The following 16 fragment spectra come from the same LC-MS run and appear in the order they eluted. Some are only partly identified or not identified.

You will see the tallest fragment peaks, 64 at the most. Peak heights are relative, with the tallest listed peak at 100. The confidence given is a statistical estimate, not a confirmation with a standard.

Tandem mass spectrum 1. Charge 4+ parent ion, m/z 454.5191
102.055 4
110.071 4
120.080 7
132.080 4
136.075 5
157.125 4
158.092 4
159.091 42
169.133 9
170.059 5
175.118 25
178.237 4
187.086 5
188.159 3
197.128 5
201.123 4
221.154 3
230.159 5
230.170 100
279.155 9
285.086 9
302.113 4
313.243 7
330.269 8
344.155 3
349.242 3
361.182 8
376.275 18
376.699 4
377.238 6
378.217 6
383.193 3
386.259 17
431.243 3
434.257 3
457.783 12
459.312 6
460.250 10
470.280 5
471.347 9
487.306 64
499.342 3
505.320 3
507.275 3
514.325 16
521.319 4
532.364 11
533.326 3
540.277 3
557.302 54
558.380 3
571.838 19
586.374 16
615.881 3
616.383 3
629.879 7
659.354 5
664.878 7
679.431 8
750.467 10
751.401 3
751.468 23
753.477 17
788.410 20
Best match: K(tmt)EWDLK(tmt)PVADR 98%
Theoretical neutral mass: 1814.0456 Da | Precursor error: +0.9 ppm | Precursor neutral mass: 1814.047 Da
Assigned peaks: {"230.170": "cleaved tag", "487.306": "b2", "557.302": "y5", "159.091": "imm. W", "175.118": "y1", "788.410": "b4", "571.838": "y8++", "514.325": "y7++", "586.374": "internal-DLK(tmt)", "457.783": "y6++", "460.250": "y4", "169.133": "internal-PV-CO", "279.155": "y5++", "471.347": "internal-LK(tmt)", "361.182": "y3", "330.269": "a1", "664.878": "y9++", "629.879": "b6++", "459.312": "a2", "197.128": "internal-PV", "470.280": "b2-NH3", "302.113": "internal-WD", "158.092": "y1-NH3", "102.055": "imm. E", "540.277": "y5-NH3", "505.320": "y7-H2O++", "344.155": "y3-NH3", "383.193": "internal-PVAD"}

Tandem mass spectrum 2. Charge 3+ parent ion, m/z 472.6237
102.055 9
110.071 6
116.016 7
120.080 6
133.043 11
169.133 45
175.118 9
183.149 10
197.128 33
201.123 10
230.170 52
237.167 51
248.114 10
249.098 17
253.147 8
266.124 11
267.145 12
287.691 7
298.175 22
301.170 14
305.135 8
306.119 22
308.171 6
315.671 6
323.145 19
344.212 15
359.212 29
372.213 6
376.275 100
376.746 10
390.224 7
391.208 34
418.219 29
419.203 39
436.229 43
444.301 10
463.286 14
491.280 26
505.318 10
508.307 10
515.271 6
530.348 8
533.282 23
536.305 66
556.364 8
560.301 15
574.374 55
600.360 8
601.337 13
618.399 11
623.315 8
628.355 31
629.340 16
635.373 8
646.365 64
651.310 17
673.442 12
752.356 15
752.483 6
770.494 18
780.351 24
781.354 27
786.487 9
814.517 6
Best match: QHGIPIPVTPK(tmt) 99%
Theoretical neutral mass: 1414.8499 Da | Precursor error: -0.5 ppm | Precursor neutral mass: 1414.849 Da
Assigned peaks: {"376.275": "y1", "646.365": "b6", "574.374": "y3", "230.170": "cleaved tag", "237.167": "y2++", "169.133": "internal-PV-CO", "436.229": "b4", "419.203": "b4-NH3", "197.128": "internal-PV", "628.355": "b6-H2O", "418.219": "b4-H2O", "533.282": "b5", "306.119": "b3-NH3", "298.175": "internal-PVT", "323.145": "b3", "770.494": "y5", "249.098": "b2-NH3", "629.340": "b6-NH3", "673.442": "y4", "267.145": "b5++", "266.124": "b2", "201.123": "internal-VT", "248.114": "b2-H2O", "376.746": "y5-H2O++", "556.364": "y3-H2O", "305.135": "b3-H2O", "287.691": "y3++", "372.213": "b7++", "308.171": "internal-HGI", "515.271": "b5-H2O", "752.483": "y5-H2O", "110.071": "imm. H"}

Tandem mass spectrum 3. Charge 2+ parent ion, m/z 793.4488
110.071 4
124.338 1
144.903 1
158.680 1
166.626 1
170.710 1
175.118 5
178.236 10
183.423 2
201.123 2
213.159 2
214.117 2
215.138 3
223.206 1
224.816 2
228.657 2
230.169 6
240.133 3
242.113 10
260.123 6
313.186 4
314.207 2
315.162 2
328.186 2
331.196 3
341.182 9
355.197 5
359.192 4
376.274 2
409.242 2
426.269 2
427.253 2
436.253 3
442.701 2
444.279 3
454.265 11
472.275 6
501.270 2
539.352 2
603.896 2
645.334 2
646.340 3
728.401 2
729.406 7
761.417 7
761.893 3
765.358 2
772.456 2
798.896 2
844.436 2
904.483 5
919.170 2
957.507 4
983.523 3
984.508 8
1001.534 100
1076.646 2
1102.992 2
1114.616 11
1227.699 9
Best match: TGTVLIPGTTQLTQR 90%
Theoretical neutral mass: 1584.8835 Da | Precursor error: -0.3 ppm | Precursor neutral mass: 1584.883 Da
Assigned peaks: {"1001.534": "y9", "1114.616": "y10", "454.265": "b5-H2O", "242.113": "b3-H2O", "341.182": "b4-H2O", "1227.699": "y11", "984.508": "y9-NH3", "260.123": "b3", "472.275": "b5", "175.118": "y1", "904.483": "y8", "359.192": "b4", "444.279": "a5", "983.523": "y9-H2O", "215.138": "internal-LT", "331.196": "a4", "728.401": "y6-H2O", "501.270": "y9++", "213.159": "internal-VL", "314.207": "internal-TVL", "201.123": "internal-TV"}

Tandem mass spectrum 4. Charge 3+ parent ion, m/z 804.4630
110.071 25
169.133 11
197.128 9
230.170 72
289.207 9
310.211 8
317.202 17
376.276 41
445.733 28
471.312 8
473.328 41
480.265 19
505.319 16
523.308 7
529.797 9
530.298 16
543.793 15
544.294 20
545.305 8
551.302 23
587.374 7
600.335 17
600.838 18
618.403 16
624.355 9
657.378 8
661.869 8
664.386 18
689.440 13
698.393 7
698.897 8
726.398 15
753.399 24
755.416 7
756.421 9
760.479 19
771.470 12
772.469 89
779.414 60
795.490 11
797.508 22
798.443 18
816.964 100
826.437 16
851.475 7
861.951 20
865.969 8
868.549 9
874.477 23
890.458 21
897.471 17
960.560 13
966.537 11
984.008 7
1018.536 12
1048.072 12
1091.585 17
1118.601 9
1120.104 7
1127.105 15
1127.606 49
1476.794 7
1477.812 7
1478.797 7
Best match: (tmt)-SYALN(deam)GK(tmt)EEAEAALEK(tmt) 90%
Theoretical neutral mass: 2410.3200 Da | Precursor error: +19.5 ppm | Precursor neutral mass: 2410.367 Da
Assigned peaks: {"816.964": "y11++", "230.170": "cleaved tag", "779.414": "b5", "376.276": "y1", "753.399": "b10-NH3++", "551.302": "b3", "874.477": "y12++", "861.951": "b12++", "480.265": "b2", "760.479": "y5", "798.443": "parent-H2O+++", "664.386": "b4", "317.202": "b1", "897.471": "b13++", "618.403": "y3", "826.437": "b11++", "505.319": "y2", "726.398": "b9++", "689.440": "y4", "960.560": "y7", "1048.072": "y15++", "1018.536": "b15++", "966.537": "y14++", "289.207": "a1", "661.869": "b8++", "545.305": "y8++", "865.969": "y12-NH3++", "523.308": "a3"}

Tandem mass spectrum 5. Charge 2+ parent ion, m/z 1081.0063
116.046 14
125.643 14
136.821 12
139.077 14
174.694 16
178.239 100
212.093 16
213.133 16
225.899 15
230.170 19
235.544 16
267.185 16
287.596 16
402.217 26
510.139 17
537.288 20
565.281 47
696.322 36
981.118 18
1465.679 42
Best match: (tmt)-DGYMPSQYSVQNWEAR isolated at M+1 60%
Precursor neutral mass: 2159.998 Da (M+1 peak)
Assigned peaks: {"565.281": "b3", "696.322": "b4", "402.217": "b2", "537.288": "a3", "230.170": "cleaved tag"}

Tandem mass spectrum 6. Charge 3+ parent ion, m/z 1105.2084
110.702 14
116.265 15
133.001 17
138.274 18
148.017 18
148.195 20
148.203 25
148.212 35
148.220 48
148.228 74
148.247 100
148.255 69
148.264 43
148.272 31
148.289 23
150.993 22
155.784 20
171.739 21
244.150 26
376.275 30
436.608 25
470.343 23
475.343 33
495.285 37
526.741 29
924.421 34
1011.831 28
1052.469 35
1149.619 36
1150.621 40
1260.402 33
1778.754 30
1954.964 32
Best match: (tmt)-HQGPC(cam)DQPLSPC(cam)LGVQC(cam)PFGAAC(cam)AVK(tmt) isolated at M+1 60%
Precursor neutral mass: 3312.603 Da (M+1 peak)
Assigned peaks: {"1150.621": "y9 M+1", "495.285": "b2", "1149.619": "y9", "1052.469": "b7", "924.421": "b6", "475.343": "y2", "376.275": "y1", "526.741": "b7++"}

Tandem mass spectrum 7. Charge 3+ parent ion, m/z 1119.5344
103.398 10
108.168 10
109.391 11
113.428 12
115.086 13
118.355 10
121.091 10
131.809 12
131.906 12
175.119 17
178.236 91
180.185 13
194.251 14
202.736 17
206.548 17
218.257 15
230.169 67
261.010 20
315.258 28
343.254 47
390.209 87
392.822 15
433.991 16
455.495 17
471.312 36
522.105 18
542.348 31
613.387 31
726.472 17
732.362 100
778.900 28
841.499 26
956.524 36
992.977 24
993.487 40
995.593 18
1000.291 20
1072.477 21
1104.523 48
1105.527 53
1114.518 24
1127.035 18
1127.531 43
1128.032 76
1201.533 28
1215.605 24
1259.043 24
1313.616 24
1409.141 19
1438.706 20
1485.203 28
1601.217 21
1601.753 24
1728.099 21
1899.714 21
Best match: (tmt)-LQAALDDEEAGGRPAMEPGN(deam)GSLDLGGDSAGR 40%
Precursor neutral mass: 3355.581 Da
Assigned peaks: {"732.362": "y8", "390.209": "y4", "1128.032": "b20++ M+2", "230.169": "cleaved tag", "1105.527": "y12 M+1", "1104.523": "y12", "343.254": "b1", "1127.531": "b20++ M+1", "956.524": "b7", "471.312": "b2", "613.387": "b4", "542.348": "b3", "1201.533": "y13-H2O", "315.258": "a1", "841.499": "b6", "1127.035": "b20++", "726.472": "b5", "175.119": "y1"}

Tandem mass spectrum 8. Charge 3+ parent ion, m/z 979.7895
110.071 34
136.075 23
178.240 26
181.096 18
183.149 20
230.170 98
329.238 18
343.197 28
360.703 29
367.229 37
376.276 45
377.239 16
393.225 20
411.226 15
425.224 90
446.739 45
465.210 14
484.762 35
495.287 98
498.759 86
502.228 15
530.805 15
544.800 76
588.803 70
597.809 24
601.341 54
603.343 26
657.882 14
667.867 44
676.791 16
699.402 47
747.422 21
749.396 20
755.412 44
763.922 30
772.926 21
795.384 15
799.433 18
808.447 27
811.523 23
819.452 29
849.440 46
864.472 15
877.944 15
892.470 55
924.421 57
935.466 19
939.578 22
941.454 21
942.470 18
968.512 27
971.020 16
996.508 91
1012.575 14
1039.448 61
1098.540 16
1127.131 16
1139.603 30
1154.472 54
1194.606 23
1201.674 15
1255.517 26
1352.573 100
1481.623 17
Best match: (tmt)-HQPQEFPTYVEPTN(deam)DEIC(cam)EAFR 99%
Theoretical neutral mass: 2936.3490 Da | Precursor error: -0.8 ppm | Precursor neutral mass: 2936.347 Da
Assigned peaks: {"1352.573": "y11", "230.170": "cleaved tag", "495.287": "b2", "996.508": "b6", "425.224": "b5++", "498.759": "b6++", "588.803": "b8-H2O++", "1039.448": "y8", "924.421": "y7", "1154.472": "y9", "849.440": "b5", "367.229": "b1", "110.071": "imm. H", "360.703": "b4++", "968.512": "a6", "1255.517": "y10", "597.809": "b8++", "1194.606": "b8", "136.075": "imm. Y", "941.454": "b14-NH3++", "393.225": "y3", "1481.623": "y12", "676.791": "y11++", "795.384": "y6", "502.228": "internal-PQEF"}

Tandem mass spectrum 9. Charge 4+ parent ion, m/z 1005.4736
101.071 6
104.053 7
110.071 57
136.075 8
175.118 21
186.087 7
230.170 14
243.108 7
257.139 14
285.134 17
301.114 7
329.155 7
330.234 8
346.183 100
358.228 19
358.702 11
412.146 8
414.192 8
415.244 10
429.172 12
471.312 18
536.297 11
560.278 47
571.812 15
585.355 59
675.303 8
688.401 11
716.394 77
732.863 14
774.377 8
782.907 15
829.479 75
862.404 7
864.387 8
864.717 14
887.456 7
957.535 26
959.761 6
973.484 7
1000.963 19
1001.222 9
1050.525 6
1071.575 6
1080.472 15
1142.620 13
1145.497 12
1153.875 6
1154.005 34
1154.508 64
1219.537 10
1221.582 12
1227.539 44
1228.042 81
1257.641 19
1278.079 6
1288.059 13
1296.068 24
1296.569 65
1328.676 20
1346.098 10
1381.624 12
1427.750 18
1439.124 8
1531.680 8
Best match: (tmt)-QLNMIQNADAVHFFC(cam)NYEESRGNYLVDVDGNR isolated at M+1 60%; alternatively (tmt)-QLNMIQNADAVHFFC(cam)N(deam)YEESRGNYLVDVDGNR 15%
A deamidated peptide is hard to tell from a heavier isotope of the unmodified one.
Precursor neutral mass: 4017.865 Da (M+1 peak)
Assigned peaks (top candidate): {"346.183": "y3", "1228.042": "y20++ M+1", "716.394": "b4", "829.479": "b5", "1296.569": "y21++ M+1", "1154.508": "y19++ M+1", "585.355": "b3", "110.071": "imm. H", "560.278": "y5", "1227.539": "y20++", "1154.005": "y19++", "957.535": "b6", "1296.068": "y21++", "175.118": "y1", "1328.676": "b10", "1257.641": "b9", "358.228": "b1", "1000.963": "parent-NH3++++", "471.312": "b2", "1427.750": "b11", "285.134": "internal-HF", "1080.472": "y18++", "782.907": "b12++", "864.717": "y21+++ M+1", "257.139": "internal-HF-CO", "230.170": "cleaved tag", "732.863": "y13++", "1142.620": "b8", "429.172": "internal-QNAD", "1221.582": "y11", "1145.497": "y19-NH3++", "688.401": "a4", "1001.222": "parent-NH3++++ M+1", "330.234": "a1", "864.387": "y21+++", "675.303": "y6", "774.377": "y7", "136.075": "imm. Y", "104.053": "imm. M", "186.087": "internal-NA", "329.155": "y3-NH3", "887.456": "y8", "243.108": "internal-QN", "301.114": "internal-NAD", "101.071": "imm. Q", "1071.575": "b7", "1050.525": "y9"}

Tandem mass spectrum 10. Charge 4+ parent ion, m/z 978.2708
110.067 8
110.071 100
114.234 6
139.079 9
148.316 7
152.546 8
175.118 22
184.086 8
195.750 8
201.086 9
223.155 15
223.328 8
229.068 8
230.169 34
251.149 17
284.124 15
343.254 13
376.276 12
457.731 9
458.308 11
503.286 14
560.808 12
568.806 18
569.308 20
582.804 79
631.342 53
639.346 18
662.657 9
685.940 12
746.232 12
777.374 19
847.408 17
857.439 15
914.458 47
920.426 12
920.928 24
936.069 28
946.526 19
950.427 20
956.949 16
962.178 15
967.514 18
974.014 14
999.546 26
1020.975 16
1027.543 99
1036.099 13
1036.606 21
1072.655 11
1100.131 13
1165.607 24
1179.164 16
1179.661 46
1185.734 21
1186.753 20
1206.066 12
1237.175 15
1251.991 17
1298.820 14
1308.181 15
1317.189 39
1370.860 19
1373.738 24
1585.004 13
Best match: (tmt)-LC(cam)QPEGIHIC(cam)DGTEAENTATLALLEK(tmt)Q(deam)GLIR 40%; alternatively (tmt)-LC(cam)QPEGIHIC(cam)DGTEAEN(deam)TATLALLEK(tmt)QGLIR 20%; alternatively (tmt)-LC(cam)QPEGIHIC(cam)DGTEAENTATLALLEK(tmt)QGLIR isolated at M+1 15%
Precursor neutral mass: 3909.054 Da
Assigned peaks (top candidate): {"110.071": "imm. H", "1027.543": "b7", "582.804": "b8++", "631.342": "b3", "914.458": "b6", "1179.661": "y20++", "1317.189": "y22++", "230.169": "cleaved tag", "936.069": "y15++", "999.546": "y25+++", "1373.738": "y23++", "920.928": "b14++ M+1", "175.118": "y1", "1036.606": "y17++ M+1", "1186.753": "y8", "1370.860": "y10", "639.346": "b9++", "847.408": "b13-NH3++", "251.149": "internal-IH", "1308.181": "y22-H2O++", "284.124": "internal-PEG", "1237.175": "y21++", "223.155": "internal-IH-CO", "857.439": "b5", "974.014": "parent-NH3++++", "503.286": "b2", "343.254": "b1", "1036.099": "y17++", "1585.004": "y12", "920.426": "b14++", "685.940": "y10++", "458.308": "y4", "201.086": "internal-EA"}

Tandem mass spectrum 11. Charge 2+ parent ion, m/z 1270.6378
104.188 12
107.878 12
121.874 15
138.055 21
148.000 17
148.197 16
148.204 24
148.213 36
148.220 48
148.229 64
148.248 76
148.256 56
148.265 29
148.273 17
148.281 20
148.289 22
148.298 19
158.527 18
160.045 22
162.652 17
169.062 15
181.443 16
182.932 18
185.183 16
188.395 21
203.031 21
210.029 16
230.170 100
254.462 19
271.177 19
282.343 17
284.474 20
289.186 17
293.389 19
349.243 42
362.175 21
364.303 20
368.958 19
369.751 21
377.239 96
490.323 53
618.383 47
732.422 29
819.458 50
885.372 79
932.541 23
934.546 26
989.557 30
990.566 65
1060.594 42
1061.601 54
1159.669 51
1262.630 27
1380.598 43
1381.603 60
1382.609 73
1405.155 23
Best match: (tmt)-FLQNSLGAVPSPVDC(cam)YLC(cam)NR isolated at M+1 99%
Theoretical neutral mass: 2538.2562 Da | Precursor neutral mass: 2539.261 Da (M+1 peak)
Assigned peaks: {"230.170": "cleaved tag", "377.239": "b1", "885.372": "y6", "1382.609": "y11 M+2", "990.566": "b7 M+1", "1381.603": "y11 M+1", "1061.601": "b8 M+1", "490.323": "b2", "1159.669": "b9", "819.458": "b5", "618.383": "b3", "1380.598": "y11", "349.243": "a1", "1060.594": "b8", "989.557": "b7", "732.422": "b4", "932.541": "b6"}

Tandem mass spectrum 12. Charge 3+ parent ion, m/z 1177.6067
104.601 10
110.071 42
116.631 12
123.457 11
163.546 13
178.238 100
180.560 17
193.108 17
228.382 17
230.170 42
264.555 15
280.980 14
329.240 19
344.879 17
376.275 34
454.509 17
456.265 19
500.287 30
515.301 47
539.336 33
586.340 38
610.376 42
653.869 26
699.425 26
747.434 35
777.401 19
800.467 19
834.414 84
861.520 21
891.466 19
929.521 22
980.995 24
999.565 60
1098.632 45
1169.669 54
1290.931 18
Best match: (tmt)-VADALTQAVAHMDDLPTAM(ox)SALSDLHAYK(tmt) isolated at M+1 95%
Theoretical neutral mass: 3528.7998 Da | Precursor neutral mass: 3529.798 Da (M+1 peak)
Assigned peaks: {"834.414": "b14++", "999.565": "b8", "1169.669": "b10", "515.301": "b3", "1098.632": "b9", "610.376": "y3", "110.071": "imm. H", "230.170": "cleaved tag", "586.340": "b4", "747.434": "y4", "376.275": "y1", "539.336": "y2", "653.869": "b11++", "699.425": "b5", "980.995": "b17-H2O++", "329.240": "b1", "800.467": "b6"}

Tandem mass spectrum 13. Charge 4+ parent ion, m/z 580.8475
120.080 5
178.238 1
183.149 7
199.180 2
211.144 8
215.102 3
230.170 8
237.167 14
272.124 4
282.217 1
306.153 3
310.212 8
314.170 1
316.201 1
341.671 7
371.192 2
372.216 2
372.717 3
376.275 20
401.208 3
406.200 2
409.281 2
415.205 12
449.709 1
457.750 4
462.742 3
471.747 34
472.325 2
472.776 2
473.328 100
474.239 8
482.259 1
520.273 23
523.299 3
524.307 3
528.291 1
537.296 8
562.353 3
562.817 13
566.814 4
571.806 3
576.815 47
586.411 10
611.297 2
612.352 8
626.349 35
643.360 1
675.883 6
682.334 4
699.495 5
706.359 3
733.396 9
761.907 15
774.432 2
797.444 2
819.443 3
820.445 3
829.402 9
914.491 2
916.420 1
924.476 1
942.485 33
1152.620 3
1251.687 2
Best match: (tmt)-EN(deam)HAFLPIVVDGVLLPK(tmt) 98%
Theoretical neutral mass: 2319.3608 Da | Precursor error: +0.0 ppm | Precursor neutral mass: 2319.361 Da
Assigned peaks: {"473.328": "y2", "576.815": "b8++", "626.349": "b9++", "471.747": "b6++", "942.485": "b6", "520.273": "b7++", "376.275": "y1", "761.907": "b12++", "237.167": "y2++", "415.205": "b5++", "586.411": "y3", "829.402": "b5", "733.396": "b11++", "310.212": "internal-PIV", "474.239": "b2", "230.170": "cleaved tag", "211.144": "internal-LP", "183.149": "internal-LP-CO", "341.671": "b4++", "675.883": "b10++", "699.495": "y4", "120.080": "imm. F", "682.334": "b4", "272.124": "internal-VDG", "306.153": "b3++", "524.307": "internal-PIVVD", "1152.620": "b8", "462.742": "b6-H2O++", "215.102": "internal-VD", "1251.687": "b9", "611.297": "b3", "914.491": "a6", "406.200": "b5-H2O++", "409.281": "internal-PIVV", "371.192": "internal-VVDG", "314.170": "internal-VVD", "924.476": "b6-H2O"}

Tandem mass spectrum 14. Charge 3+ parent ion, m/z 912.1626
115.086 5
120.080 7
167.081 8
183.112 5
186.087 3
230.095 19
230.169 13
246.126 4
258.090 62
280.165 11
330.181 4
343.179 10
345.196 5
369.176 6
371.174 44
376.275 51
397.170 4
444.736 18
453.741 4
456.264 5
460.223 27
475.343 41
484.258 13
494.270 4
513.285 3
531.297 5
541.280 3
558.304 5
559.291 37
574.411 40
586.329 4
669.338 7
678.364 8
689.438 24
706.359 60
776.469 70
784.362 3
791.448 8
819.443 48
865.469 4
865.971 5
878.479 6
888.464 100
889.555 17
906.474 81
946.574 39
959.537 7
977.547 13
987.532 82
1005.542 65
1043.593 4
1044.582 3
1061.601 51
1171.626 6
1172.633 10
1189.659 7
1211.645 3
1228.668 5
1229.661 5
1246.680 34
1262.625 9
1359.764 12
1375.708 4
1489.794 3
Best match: (tmt)-DDVFLSVPC(cam)ILGQN(deam)GISDVVK(tmt) 99%
Theoretical neutral mass: 2733.4665 Da | Precursor error: -0.2 ppm | Precursor neutral mass: 2733.466 Da
Assigned peaks: {"888.464": "b6-H2O", "987.532": "b7-H2O", "906.474": "b6", "776.469": "y5", "1005.542": "b7", "258.090": "internal-PC(cam)", "706.359": "b4", "1061.601": "y8", "376.275": "y1", "819.443": "b5", "371.174": "internal-PC(cam)I", "475.343": "y2", "574.411": "y3", "946.574": "y7", "559.291": "b3", "1246.680": "y10", "460.223": "b2", "689.438": "y4", "230.095": "internal-PC(cam)-CO", "889.555": "y6", "977.547": "a7", "230.169": "cleaved tag", "484.258": "internal-PC(cam)IL", "1359.764": "y11", "1172.633": "y9-NH3", "1262.625": "b9", "678.364": "a4", "791.448": "a5", "1189.659": "y9", "120.080": "imm. F", "669.338": "internal-PC(cam)ILGQ", "878.479": "a6", "1229.661": "y10-NH3", "345.196": "b1", "1228.668": "y10-H2O", "865.971": "y14++ M+1", "1043.593": "y8-H2O", "586.329": "y9-H2O++", "865.469": "y14++", "1375.708": "b10", "1044.582": "y8-NH3", "186.087": "internal-GQ", "541.280": "b3-H2O"}

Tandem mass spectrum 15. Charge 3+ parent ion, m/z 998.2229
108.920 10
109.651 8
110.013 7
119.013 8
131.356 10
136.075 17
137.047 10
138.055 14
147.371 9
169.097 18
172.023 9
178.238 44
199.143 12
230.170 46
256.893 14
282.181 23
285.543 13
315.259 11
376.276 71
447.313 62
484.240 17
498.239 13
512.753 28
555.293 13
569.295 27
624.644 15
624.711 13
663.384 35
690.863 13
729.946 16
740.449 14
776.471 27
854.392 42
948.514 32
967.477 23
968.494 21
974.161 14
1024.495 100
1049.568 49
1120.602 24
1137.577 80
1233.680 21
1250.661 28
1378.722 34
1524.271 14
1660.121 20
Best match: (tmt)-FC(cam)SETIGIIQPALVLATGDLTDAK(tmt) isolated at M+1 99%
Theoretical neutral mass: 2990.6404 Da | Precursor neutral mass: 2991.647 Da (M+1 peak)
Assigned peaks: {"1024.495": "b7", "1137.577": "b8", "376.276": "y1", "447.313": "y2", "1049.568": "y8", "230.170": "cleaved tag", "854.392": "b5", "663.384": "y4", "1378.722": "b10", "948.514": "y7", "1250.661": "b9", "776.471": "y5", "1120.602": "y9", "967.477": "b6", "282.181": "internal-PAL", "1233.680": "y10", "169.097": "internal-PA"}

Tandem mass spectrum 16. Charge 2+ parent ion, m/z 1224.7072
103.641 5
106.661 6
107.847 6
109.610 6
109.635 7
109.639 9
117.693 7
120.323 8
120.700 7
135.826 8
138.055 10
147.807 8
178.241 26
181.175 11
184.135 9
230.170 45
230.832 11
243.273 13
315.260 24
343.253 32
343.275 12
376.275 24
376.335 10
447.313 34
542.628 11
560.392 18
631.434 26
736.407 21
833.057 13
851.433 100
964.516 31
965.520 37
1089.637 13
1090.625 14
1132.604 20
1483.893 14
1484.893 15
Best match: (tmt)-ITYEDLPAIITIEDAIAK(tmt) isolated at M+1 99%
Theoretical neutral mass: 2446.3976 Da | Precursor neutral mass: 2447.400 Da (M+1 peak)
Assigned peaks: {"851.433": "b5", "230.170": "cleaved tag", "965.520": "b6 M+1", "447.313": "y2", "343.253": "b1", "964.516": "b6", "631.434": "y4", "376.275": "y1", "315.260": "a1", "736.407": "b4", "1132.604": "b8", "560.392": "y3", "1484.893": "y12 M+1", "1483.893": "y12", "1089.637": "y8"}

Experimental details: Sample from Felis catus. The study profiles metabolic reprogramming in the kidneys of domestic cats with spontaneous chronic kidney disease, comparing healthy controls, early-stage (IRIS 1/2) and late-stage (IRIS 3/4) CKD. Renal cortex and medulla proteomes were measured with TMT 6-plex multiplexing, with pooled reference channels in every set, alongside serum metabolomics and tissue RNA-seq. Sample details: material: kidney cortex. Digested with trypsin. Instrument of acquisition: Orbitrap Fusion Lumos.